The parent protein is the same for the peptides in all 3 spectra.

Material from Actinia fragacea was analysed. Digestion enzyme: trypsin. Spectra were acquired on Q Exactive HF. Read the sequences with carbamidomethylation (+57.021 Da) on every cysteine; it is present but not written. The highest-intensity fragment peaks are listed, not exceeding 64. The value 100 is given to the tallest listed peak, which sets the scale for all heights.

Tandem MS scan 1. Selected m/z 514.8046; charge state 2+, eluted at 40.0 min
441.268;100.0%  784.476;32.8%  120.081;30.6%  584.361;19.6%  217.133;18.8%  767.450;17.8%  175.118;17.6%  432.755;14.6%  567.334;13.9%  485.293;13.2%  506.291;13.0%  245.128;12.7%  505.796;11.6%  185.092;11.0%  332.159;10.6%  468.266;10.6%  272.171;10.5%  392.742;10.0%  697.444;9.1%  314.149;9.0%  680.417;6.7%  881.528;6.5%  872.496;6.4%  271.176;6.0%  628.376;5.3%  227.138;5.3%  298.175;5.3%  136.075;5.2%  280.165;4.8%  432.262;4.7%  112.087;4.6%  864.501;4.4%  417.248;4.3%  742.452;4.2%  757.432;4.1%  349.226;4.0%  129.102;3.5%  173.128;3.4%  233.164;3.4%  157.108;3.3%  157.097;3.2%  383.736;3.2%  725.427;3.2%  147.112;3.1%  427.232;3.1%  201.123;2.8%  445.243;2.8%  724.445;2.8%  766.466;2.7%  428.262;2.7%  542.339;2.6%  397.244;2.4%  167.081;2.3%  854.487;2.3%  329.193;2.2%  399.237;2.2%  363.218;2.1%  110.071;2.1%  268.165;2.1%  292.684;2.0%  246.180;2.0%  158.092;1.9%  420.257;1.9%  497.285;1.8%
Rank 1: APYLVGPRR
How sure: probable
Fragment matches: 112.087 = R-NH3 immonium, 136.075 = Y immonium, 157.108 = y1-H2O, 158.092 = y1-NH3, 175.118 = y1, 292.684 = y5++, 314.149 = b3-H2O, 332.159 = b3, 349.226 = y6++, 417.248 = a4, 427.232 = b4-H2O, 445.243 = b4, 468.266 = y4-NH3, 485.293 = y4, 505.796 = prec-H2O++, 506.291 = prec-NH3++, 567.334 = y5-NH3, 584.361 = y5, 680.417 = y6-NH3, 697.444 = y6, 854.487 = b8

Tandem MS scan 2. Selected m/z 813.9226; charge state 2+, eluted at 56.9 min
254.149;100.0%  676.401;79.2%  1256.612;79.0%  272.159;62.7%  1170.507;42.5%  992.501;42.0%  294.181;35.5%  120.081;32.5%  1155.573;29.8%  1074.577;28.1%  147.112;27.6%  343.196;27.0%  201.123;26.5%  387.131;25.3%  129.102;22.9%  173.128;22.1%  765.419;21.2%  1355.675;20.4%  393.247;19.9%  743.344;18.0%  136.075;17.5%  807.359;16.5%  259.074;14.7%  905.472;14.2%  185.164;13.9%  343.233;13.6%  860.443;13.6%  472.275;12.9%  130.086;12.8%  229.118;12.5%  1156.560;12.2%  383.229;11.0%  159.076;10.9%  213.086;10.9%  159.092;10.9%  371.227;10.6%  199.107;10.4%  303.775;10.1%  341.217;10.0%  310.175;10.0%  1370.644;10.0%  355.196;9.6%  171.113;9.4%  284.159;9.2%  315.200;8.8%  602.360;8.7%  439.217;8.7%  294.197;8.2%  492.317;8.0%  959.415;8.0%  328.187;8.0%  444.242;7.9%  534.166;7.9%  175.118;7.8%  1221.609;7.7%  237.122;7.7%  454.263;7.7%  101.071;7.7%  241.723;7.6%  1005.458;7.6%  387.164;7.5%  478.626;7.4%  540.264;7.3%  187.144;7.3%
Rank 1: ASLVTYSNDPSVVFK
How sure: confident
Fragment matches: 120.081 = F immonium, 129.102 = y1-H2O, 130.086 = y1-NH3, 136.075 = Y immonium, 147.112 = y1, 159.076 = b2, 173.128 = int SL-CO, 201.123 = int SL, 213.086 = int DP, 254.149 = b3-H2O, 272.159 = b3, 284.159 = int PSV, 294.181 = y2, 343.233 = a4, 371.227 = b4, 383.229 = int PSVV, 393.247 = y3, 454.263 = b5-H2O, 472.275 = b5, 492.317 = y4, 676.401 = y6, 905.472 = y8, 992.501 = y9, 1155.573 = y10, 1256.612 = y11, 1355.675 = y12

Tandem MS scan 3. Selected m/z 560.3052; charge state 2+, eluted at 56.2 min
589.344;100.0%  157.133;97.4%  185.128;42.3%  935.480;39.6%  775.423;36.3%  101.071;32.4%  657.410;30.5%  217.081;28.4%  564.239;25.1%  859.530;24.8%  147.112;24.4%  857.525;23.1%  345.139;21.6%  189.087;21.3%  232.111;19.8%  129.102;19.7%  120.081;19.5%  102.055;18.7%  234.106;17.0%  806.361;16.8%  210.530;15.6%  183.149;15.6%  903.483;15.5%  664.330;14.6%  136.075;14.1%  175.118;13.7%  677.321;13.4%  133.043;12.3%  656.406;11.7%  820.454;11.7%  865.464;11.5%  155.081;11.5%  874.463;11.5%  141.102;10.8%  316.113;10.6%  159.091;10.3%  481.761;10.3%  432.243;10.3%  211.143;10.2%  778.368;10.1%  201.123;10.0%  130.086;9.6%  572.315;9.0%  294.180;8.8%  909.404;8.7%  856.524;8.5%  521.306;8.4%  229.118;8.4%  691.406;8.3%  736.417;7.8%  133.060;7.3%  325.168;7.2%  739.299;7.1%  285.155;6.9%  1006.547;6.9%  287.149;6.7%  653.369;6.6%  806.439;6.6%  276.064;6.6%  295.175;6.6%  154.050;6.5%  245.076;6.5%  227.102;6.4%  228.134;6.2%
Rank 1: ALDEAVNIFK
How sure: confident
Fragment matches: 102.055 = E immonium, 120.081 = F immonium, 129.102 = y1-H2O, 130.086 = y1-NH3, 147.112 = y1, 157.133 = a2, 185.128 = b2, 285.155 = int AVN, 294.180 = y2, 316.113 = int DEA, 521.306 = y4, 691.406 = y6, 820.454 = y7, 935.480 = y8

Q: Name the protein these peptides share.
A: Uncharacterized protein LOC116301855 (LOC116301855, A0A6P8IJF6, Actinia tenebrosa).